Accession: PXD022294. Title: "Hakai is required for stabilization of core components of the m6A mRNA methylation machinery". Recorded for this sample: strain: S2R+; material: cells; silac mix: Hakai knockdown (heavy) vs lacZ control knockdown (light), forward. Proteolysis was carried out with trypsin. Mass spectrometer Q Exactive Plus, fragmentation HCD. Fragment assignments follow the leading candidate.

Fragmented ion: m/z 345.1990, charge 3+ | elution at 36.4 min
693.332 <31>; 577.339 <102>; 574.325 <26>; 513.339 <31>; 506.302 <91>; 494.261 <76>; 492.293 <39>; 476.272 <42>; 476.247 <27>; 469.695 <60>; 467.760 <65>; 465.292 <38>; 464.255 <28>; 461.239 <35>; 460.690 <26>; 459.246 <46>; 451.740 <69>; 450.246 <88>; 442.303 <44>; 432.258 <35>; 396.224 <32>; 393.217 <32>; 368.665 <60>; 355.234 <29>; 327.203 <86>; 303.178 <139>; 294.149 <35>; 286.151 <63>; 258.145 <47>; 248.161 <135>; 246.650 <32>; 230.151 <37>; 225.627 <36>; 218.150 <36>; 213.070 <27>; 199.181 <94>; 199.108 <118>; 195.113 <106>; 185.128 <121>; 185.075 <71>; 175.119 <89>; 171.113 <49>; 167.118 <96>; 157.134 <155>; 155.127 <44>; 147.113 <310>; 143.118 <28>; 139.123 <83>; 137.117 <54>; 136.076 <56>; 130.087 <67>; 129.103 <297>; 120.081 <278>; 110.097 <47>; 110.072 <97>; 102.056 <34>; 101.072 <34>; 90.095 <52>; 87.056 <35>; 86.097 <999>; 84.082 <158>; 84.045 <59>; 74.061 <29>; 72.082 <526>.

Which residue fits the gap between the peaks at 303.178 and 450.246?
The distance between the peaks is 147.068, which fits the residue mass of phenylalanine (F), 147.068.

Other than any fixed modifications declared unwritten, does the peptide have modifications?
None to report.

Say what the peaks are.
175.119 is y1 +R, 303.178 is y2 +Q, 450.246 is y3 +F, 225.627 is y3 2+, 693.332 is y5 +EN, 467.760 is y7 2+ +KI, 286.151 is y2-NH3, 459.246 is y7-NH3 2+, 72.082 is immonium V, 84.045 is immonium E-H2O, 84.082 is immonium K-NH3, 86.097 is immonium L/I, 87.056 is immonium N, 101.072 is immonium Q, 102.056 is immonium E, 120.081 is immonium F

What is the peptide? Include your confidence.
* VKIENFQR, probability 95%

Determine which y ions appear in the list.
y1, y2, y3, y5 and y7.

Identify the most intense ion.
Ion immonium L/I is the peak at m/z 86.097: the immonium ion of leucine or isoleucine.

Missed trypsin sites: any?
Yes: after K2 (1 in all).

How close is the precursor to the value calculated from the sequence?
Taking 345.1978 as the calculated m/z, the error equals +3.4 ppm.